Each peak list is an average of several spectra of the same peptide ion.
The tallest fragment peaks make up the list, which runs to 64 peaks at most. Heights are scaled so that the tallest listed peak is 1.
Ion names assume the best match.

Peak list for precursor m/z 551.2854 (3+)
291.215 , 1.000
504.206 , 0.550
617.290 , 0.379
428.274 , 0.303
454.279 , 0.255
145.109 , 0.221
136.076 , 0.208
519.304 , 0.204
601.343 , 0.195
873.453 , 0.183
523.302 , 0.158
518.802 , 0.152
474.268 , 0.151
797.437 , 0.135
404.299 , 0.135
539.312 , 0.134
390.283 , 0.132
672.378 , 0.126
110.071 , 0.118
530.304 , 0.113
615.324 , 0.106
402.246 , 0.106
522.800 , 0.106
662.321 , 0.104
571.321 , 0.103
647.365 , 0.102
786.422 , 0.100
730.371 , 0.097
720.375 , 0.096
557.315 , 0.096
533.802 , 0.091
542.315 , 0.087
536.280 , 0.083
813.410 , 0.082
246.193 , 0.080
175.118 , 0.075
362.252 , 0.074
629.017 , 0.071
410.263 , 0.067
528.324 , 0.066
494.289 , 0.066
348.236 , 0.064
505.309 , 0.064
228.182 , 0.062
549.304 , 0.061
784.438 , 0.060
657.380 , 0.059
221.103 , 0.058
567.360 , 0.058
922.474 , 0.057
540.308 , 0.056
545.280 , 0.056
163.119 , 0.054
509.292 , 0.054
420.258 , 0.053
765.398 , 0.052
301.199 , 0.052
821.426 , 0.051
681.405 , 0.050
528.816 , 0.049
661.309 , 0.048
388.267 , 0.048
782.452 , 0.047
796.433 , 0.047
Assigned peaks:
291.215,y1 +K(itraq4)
428.274,y2 +H
557.315,y3 +E
720.375,y4 +Y
821.426,y5 +T
922.474,y6 +T
504.206,b3 +(itraq4)-DED
617.290,b4 +I
730.371,b5 +L
410.263,y2-H2O
539.312,y3-H2O
813.410,b6-H2O
545.280,precursor-H2O+++
110.071,imm(H)
136.076,imm(Y)
145.109,intact tag
540.308,y3-H2O isotope
Best hit: (itraq4)-DEDILTTYEHK(itraq4)
Est. probability: 99%
PTMs: an iTRAQ 4-plex tag on the N-terminus and an iTRAQ 4-plex tag on K11
Formula: C67[13C]6H114N16[15N]2O25
Matched intensity: 45%
Cleavages seen: 8 of 10

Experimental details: The sample material stems from Plasmodium falciparum. Which fragmentation method? HCD.